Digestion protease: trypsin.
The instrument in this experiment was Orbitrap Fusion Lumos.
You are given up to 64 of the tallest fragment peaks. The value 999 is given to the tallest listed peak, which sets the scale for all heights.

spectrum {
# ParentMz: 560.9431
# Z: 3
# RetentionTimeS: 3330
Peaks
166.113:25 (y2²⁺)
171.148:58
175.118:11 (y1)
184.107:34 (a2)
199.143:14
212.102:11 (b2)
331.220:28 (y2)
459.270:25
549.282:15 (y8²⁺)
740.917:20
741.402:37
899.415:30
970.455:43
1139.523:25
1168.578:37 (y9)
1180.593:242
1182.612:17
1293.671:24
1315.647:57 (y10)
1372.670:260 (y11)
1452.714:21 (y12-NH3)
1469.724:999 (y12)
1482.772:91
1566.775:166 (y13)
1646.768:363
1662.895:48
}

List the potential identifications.
NPPGFAFVEFEDRR
Chance of being right: 0.99

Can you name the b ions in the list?
b2.

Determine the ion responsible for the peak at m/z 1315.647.
m/z 1315.647 is assigned as y10, that is, the last 10 residues (FAFVEFEDRR), charge 1+.

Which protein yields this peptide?
RNA-binding protein 1 (Rbp1, Q02427), residues 45 to 58; number of other genes with the same peptide: 4.